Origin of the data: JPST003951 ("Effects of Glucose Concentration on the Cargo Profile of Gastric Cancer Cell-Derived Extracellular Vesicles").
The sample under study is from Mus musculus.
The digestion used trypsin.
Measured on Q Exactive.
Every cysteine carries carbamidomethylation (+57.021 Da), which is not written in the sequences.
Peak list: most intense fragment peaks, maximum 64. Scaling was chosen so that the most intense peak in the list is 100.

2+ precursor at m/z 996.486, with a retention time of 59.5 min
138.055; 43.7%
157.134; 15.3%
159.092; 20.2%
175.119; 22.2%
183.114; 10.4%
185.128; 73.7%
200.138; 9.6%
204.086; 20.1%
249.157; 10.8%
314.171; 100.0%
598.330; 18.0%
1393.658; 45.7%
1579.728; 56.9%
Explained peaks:
  175.119 y1 +R
  598.330 y4 +IFY
  1393.658 y10
  1579.728 y11 +W
  185.128 b2 +LA
  314.171 b3 +E
  157.134 a2
  159.092 immonium W
Peptide call: LAEVWMDEYKEIFYR - highly likely, 90%
PTMs: none
Formula: C94H134N20O26S
Bonds covered: 6 of 14
Protein match: Polypeptide N-acetylgalactosaminyltransferase 3 (Galnt3, P70419)
Organism: Mus musculus
Measured neutral mass: 1990.957 Da
Order taken from the database: L1-A2, M6-E11, I12-Y14